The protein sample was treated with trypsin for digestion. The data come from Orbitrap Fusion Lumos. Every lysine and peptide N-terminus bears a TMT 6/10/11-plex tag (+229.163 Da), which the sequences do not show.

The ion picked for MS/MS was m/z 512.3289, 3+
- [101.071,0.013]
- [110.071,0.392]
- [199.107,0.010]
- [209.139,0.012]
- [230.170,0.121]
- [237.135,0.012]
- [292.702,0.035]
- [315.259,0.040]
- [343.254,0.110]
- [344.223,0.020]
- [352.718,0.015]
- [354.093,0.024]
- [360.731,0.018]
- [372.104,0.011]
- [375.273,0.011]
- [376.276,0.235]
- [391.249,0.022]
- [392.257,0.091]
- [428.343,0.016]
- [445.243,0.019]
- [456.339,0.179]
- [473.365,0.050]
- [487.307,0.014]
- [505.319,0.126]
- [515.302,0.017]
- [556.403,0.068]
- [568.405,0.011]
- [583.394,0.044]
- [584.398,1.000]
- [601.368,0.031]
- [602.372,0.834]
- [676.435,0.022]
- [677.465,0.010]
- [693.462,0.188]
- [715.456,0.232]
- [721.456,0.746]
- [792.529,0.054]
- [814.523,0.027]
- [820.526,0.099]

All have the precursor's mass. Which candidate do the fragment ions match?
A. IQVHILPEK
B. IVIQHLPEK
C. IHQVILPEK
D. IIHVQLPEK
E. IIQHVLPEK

IIQHVLPEK (E). The counts of b and y ions that match are 6 for A, 6 for B, 6 for C, 7 for D and 10 for E.

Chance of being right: 99%
Assignments: 101.071 = immonium Q, 110.071 = immonium H, 209.139 = internal-HV-CO, 230.170 = tag ion, 237.135 = internal-HV, 315.259 = a1+, 343.254 = b1+, 352.718 = b4-NH3++, 376.276 = y1+, 428.343 = a2+, 456.339 = b2+, 487.307 = y2-H2O+, 505.319 = y2+, 556.403 = a3+, 584.398 = b3+, 602.372 = y3+, 693.462 = a4+, 715.456 = y4+, 721.456 = b4+, 792.529 = a5+, 814.523 = y5+, 820.526 = b5+